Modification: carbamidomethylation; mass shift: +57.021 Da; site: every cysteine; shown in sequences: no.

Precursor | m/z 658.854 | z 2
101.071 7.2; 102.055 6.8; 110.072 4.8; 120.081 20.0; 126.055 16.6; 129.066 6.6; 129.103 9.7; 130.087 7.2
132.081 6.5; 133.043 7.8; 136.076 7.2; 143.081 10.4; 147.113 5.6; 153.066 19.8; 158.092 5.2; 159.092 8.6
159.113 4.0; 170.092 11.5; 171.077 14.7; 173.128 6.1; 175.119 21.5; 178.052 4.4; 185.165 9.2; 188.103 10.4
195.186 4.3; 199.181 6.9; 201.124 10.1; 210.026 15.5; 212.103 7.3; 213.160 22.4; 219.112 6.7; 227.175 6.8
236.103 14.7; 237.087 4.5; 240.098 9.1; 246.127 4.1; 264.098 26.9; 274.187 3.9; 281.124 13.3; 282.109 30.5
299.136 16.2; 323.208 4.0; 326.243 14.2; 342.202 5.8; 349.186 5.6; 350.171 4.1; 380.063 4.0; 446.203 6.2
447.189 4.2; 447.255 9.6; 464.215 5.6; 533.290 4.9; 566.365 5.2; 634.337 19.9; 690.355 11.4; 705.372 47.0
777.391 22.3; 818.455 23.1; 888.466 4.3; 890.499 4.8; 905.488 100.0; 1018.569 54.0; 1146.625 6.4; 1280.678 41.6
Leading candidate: [Acetyl]-QQISLATQMVR
Certainty: 80%
Also possible: -
Neutral mass: 1315.693 Da
Assigned peaks:
- y1, 175.119
- y2, 274.187
- y4, 533.290
- y5, 634.337
- y6, 705.372
- y7, 818.455
- y8, 905.488
- y9, 1018.569
- y10, 1146.625
- b1, 171.077
- b2, 299.136
- y1-17, 158.092
- y8-17, 888.466
- b2-18, 281.124
- b2-17, 282.109
- a1, 143.081
- int IS-28, 173.128
- int IS, 201.124
- Q immonium, 101.071

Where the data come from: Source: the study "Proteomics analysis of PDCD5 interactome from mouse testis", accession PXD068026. Source species: Mus musculus. The sample: material: testis; genotype: wild type; extract: PDCD5 immunoprecipitate. Digested with trypsin. Measurements were performed with Q Exactive Plus as the instrument. Charge deconvolution was applied to those fragments whose charge was readable.